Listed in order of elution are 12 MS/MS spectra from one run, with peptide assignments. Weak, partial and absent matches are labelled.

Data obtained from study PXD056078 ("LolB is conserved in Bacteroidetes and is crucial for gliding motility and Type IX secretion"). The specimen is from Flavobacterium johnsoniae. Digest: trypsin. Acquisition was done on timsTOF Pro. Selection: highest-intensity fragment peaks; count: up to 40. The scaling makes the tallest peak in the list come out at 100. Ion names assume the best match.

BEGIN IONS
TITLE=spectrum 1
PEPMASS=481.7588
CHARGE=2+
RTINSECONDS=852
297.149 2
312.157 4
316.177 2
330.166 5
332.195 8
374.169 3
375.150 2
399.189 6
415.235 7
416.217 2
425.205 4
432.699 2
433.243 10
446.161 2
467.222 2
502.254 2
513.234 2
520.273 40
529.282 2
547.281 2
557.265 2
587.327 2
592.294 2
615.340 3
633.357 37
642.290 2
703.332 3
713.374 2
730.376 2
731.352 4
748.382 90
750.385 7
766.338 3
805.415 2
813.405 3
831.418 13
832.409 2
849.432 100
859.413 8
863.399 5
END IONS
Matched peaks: 332.195 is y3 +GQK | 433.243 is y4 +T | 520.273 is y5 +S | 633.357 is y6 +L | 748.382 is y7 +D | 849.432 is y8 +T | 330.166 is b3 +ITD | 415.235 is y4-H2O | 416.217 is y4-NH3 | 730.376 is y7-H2O | 731.352 is y7-NH3 | 831.418 is y8-H2O | 832.409 is y8-NH3 | 312.157 is b3-H2O | 374.169 is int(STGQ)
Peptide: ITDLSTGQK
Confidence: 0.99
Also possible: none
Theoretical neutral mass: 961.5080 Da; Precursor neutral mass: 961.503 Da

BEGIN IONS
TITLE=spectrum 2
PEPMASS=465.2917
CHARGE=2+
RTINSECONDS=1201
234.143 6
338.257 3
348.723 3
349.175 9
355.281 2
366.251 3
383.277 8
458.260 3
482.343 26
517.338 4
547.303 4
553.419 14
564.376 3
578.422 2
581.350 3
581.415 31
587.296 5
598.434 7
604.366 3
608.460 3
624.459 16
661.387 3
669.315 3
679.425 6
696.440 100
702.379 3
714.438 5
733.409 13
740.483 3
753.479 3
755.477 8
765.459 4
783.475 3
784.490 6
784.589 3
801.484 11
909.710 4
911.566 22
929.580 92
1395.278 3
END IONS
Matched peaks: 234.143 is y2 +SK | 349.175 is y3 +D | 547.303 is y5 +VV | 383.277 is b3 +RLL | 482.343 is b4 +V | 581.415 is b5 +V | 696.440 is b6 +D | 348.723 is b6++ | 783.475 is b7 +S | 755.477 is y7-H2O | 366.251 is b3-NH3 | 564.376 is b5-NH3 | 679.425 is b6-NH3 | 765.459 is b7-H2O | 355.281 is a3 | 553.419 is a5 | 929.580 is p
Peptide: RLLVVDSK
Confidence: 0.99
Also possible: none
Theoretical neutral mass: 928.5706 Da; Precursor neutral mass: 928.569 Da

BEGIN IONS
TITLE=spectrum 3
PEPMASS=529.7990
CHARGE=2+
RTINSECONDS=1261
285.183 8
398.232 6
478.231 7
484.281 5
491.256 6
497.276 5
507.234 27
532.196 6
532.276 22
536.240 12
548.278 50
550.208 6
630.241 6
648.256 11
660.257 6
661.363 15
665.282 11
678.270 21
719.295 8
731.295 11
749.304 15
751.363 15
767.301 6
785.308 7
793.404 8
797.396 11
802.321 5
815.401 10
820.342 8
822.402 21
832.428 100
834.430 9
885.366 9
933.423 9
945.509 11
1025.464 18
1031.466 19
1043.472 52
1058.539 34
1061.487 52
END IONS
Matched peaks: 491.256 is y4 | 548.278 is y5 +G | 661.363 is y6 +I | 832.428 is y8 +GN | 945.509 is y9 +I | 815.401 is y8-NH3
Peptide: IIGNIGTSQR
Confidence: 0.99
Also possible: none
Theoretical neutral mass: 1057.5880 Da; Precursor neutral mass: 1057.583 Da

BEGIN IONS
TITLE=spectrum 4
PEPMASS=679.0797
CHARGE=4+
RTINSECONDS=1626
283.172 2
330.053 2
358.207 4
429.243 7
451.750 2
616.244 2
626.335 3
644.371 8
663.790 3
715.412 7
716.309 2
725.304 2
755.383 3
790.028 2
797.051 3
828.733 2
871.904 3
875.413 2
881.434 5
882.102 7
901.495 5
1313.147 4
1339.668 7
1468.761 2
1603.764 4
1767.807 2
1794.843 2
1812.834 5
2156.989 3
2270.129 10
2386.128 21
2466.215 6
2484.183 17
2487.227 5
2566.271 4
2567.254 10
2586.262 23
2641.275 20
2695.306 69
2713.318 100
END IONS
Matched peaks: 429.243 is y4 | 644.371 is y6 +SK | 715.412 is y7 +A | 358.207 is y7++ | 901.495 is y8 +W | 1468.761 is y12 | 2270.129 is y19 | 2484.183 is y21 +VD | 828.733 is y21+++ | 881.434 is y23+++ +GT | 1812.834 is b16 | 2156.989 is b19 +WAS | 2567.254 is b23 | 2466.215 is y21-H2O | 1313.147 is y23-NH3++ | 1794.843 is b16-H2O | 2713.318 is p
Peptide: AGTVDTKAEQEDKFYEWASKPANK
Confidence: 0.90
Also possible: none
Theoretical neutral mass: 2712.3031 Da; Precursor neutral mass: 2712.290 Da

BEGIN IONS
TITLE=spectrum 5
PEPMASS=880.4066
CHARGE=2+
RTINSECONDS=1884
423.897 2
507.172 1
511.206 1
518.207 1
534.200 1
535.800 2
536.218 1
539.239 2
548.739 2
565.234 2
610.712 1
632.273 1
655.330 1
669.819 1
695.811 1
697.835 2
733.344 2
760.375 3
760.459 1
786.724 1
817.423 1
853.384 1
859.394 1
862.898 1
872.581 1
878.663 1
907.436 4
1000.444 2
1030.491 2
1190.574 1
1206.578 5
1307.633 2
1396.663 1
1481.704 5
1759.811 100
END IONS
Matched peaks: 760.375 is y7 | 907.436 is y8 +F | 1206.578 is y11 +GEL | 1307.633 is y12 +T | 697.835 is y13++ +S | 1481.704 is y14 +S | 853.384 is b8 | 1000.444 is b9 +F | 536.218 is b5-H2O | 1759.811 is p
Peptide: MFSSTGELFGNGDRNK
Confidence: 0.90
Also possible: none
Theoretical neutral mass: 1758.7995 Da; Precursor neutral mass: 1758.799 Da

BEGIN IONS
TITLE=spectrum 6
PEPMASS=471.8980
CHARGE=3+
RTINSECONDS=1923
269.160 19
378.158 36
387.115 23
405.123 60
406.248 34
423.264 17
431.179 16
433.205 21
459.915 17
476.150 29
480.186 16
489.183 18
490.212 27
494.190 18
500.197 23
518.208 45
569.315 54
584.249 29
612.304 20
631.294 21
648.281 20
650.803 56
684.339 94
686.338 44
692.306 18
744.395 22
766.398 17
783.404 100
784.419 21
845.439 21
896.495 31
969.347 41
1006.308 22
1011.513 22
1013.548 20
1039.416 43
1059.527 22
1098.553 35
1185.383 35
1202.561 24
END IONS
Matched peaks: 406.248 is y3 +MKK | 569.315 is y4 +Y | 684.339 is y5 +D | 783.404 is y6 +V | 896.495 is y7 +I | 1011.513 is y8 +D | 1098.553 is y9 +S | 650.803 is y11++ +SD | 518.208 is b5 | 631.294 is b6 +I | 500.197 is b5-H2O | 490.212 is a5 | 405.123 is int(SDSD) | 431.179 is int(DSDI)
Peptide: ISDSDIVDYMKK
Confidence: 0.90
Also possible: none
Theoretical neutral mass: 1412.6857 Da; Precursor neutral mass: 1412.672 Da

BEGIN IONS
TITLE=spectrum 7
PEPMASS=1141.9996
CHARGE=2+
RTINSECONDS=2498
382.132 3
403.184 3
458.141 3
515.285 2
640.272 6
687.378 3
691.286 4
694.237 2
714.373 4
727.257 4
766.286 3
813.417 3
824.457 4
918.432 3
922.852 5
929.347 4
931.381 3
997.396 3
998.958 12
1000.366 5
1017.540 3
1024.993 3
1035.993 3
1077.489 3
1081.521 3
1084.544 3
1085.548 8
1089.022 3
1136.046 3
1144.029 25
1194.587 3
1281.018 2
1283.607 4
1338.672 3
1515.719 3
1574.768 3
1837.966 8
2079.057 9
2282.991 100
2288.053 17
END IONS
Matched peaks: 824.457 is y7 | 1084.544 is y9 +ME | 1283.607 is y11 +AQ | 727.257 is b6 | 929.347 is b8 +MA | 1000.366 is b9 +A | 1194.587 is y10-H2O | 2282.991 is p
Peptide: YAEEM[+15.9949]SMAAAQMESLNSLYK
Confidence: 0.60
Also possible: YAEEMSM[+15.9949]AAAQMESLNSLYK (0.25)
Positional isomers that this scan does not fully resolve.
Precursor neutral mass: 2281.985 Da

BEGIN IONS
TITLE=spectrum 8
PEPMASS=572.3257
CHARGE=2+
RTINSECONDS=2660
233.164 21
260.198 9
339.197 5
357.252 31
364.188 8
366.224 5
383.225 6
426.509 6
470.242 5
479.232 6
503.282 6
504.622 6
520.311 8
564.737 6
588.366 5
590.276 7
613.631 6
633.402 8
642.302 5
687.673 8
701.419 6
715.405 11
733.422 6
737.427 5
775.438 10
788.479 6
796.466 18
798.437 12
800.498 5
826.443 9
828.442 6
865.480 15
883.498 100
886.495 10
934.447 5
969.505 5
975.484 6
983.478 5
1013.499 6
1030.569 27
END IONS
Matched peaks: 260.198 is y2 +IK | 357.252 is y3 +P | 520.311 is y4 +Y | 633.402 is y5 +L | 796.466 is y6 +Y | 883.498 is y7 +S | 1030.569 is y8 +F | 865.480 is y7-H2O | 233.164 is a2 | 364.188 is int(SYL)
Peptide: LFSYLYPIK
Confidence: 0.99
Also possible: none
Theoretical neutral mass: 1142.6376 Da; Precursor neutral mass: 1142.637 Da

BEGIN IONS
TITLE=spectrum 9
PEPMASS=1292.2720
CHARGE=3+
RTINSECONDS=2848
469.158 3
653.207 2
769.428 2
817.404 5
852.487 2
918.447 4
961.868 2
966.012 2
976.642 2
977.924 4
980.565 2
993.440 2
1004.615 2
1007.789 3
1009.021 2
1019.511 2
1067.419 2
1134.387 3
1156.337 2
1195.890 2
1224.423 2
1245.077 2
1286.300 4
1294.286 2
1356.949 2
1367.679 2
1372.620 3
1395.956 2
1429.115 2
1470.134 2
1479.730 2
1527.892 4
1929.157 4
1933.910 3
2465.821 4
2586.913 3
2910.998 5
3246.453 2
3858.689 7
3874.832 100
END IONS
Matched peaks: 817.404 is y7 | 918.447 is y8 +T | 1019.511 is y9 +T | 1367.679 is b12
Peptide: TTLQALYAIYDNC[+57.0215]NSLHTNAYDEAITTPTEESVR
Confidence: 0.60
Also possible: none
Precursor neutral mass: 3873.794 Da

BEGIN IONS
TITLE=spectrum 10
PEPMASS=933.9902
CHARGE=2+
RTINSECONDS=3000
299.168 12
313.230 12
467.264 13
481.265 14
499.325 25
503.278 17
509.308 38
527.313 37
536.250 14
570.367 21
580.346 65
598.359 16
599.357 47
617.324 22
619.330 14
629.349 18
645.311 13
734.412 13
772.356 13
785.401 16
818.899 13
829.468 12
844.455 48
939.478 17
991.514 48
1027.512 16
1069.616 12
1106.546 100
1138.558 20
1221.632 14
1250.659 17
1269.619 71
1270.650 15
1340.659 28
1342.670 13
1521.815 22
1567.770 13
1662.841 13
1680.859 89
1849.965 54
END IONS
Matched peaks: 503.278 is y4 | 617.324 is y5 +N | 844.455 is y7 +NI | 991.514 is y8 +F | 1106.546 is y9 +D | 1269.619 is y10 +Y | 1340.659 is y11 +A | 1567.770 is y14 +GGL | 1680.859 is y15 +L | 527.313 is b6 | 598.359 is b7 +A | 1250.659 is b12 | 1662.841 is y15-H2O | 509.308 is b6-H2O | 580.346 is b7-H2O | 499.325 is a6
Peptide: SVLGGLAYDFNINENLK
Confidence: 0.99
Also possible: none
Theoretical neutral mass: 1865.9523 Da; Precursor neutral mass: 1865.966 Da

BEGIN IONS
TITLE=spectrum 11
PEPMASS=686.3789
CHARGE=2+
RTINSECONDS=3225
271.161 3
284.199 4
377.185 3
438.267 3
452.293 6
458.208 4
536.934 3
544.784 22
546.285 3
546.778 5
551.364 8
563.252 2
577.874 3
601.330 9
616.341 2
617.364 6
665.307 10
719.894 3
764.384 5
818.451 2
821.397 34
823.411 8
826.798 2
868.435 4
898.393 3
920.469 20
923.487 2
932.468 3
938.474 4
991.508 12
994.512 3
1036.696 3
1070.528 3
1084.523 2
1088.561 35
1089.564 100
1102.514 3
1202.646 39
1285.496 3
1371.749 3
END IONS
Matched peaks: 665.307 is y5 | 764.384 is y6 +V | 821.397 is y7 +G | 920.469 is y8 +V | 991.508 is y9 +A | 1088.561 is y10 +P | 544.784 is y10++ | 601.330 is y11++ +L | 284.199 is b3 +VAL | 452.293 is b5 +PA | 551.364 is b6 +V | 1070.528 is y10-H2O | 1371.749 is p
Peptide: VALPAVGVMDMLR
Confidence: 0.99
Also possible: none
Theoretical neutral mass: 1370.7414 Da; Precursor neutral mass: 1370.743 Da

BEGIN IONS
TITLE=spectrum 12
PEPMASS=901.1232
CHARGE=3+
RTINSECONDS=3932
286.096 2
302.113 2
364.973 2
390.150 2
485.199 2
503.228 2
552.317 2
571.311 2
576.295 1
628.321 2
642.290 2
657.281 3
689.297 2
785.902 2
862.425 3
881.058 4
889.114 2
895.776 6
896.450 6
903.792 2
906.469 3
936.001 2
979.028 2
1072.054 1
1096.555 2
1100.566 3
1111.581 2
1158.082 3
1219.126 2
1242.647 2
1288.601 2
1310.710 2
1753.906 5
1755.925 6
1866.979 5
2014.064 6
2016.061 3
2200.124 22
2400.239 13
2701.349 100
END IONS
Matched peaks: 576.295 is y5 | 862.425 is y8 +GQT | 1753.906 is y17 | 1866.979 is y18 +L | 2014.064 is y19 +F | 1072.054 is y20++ +E | 2200.124 is y21 +G | 1100.566 is y21++ | 2400.239 is y23 +SL | 302.113 is b2 +WD | 2701.349 is p
Peptide: WDSLGEFLALGASLEHLGQTLDNSK
Confidence: 0.90
Also possible: none
Theoretical neutral mass: 2700.3395 Da; Precursor neutral mass: 2700.348 Da